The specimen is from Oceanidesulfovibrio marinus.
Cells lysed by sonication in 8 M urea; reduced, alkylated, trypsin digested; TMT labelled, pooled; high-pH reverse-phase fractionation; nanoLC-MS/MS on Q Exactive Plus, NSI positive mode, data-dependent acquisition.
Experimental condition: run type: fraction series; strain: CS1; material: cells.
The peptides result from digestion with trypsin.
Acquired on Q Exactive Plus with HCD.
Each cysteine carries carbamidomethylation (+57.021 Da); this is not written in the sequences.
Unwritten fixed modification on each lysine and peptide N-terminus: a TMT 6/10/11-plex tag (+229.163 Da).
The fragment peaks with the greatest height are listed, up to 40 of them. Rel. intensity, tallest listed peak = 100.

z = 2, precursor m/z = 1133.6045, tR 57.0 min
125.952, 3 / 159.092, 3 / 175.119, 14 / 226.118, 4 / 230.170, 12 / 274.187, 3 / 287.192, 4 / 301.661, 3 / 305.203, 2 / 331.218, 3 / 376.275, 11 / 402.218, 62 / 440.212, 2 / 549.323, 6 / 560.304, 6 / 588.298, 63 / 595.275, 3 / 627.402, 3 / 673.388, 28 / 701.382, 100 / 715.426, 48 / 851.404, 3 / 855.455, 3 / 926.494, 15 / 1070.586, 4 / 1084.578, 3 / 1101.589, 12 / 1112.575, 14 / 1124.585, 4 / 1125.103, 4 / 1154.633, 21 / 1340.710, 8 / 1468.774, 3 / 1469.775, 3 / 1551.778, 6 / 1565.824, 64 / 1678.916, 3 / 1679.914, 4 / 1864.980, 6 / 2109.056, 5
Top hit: GDWIPGAWPVQDGWVVVR (high)
Modifications: only the fixed ones
Molecular formula: C105[13C]4H157N26[15N]O26
Precursor mass error: +2.1 ppm
Intensity explained: 88%
Bonds covered: 11 of 17
Source protein: Periplasmic chaperone PpiD (DQK91_00200, A0A6P1ZM27)
Location: 559-576
Precursor neutral mass: 2265.194 Da
Order taken from the database: P9-D12, G13-V16
What each peak is: 159.092 immonium W, 175.119 y1, 226.118 int(PGA), 230.170 tag ion, 274.187 y2, 287.192 b1, 402.218 b2, 440.212 int(PVQD), 560.304 a3, 588.298 b3, 673.388 a4, 701.382 b4, 715.426 y6, 855.455 b6, 926.494 b7, 1084.578 a8, 1112.575 b8, 1154.633 y10, 1340.710 y11, 1468.774 y13, 1469.775 y13 13C, 1551.778 b12, 1565.824 y14, 1678.916 y15, 1679.914 y15 13C, 1864.980 y16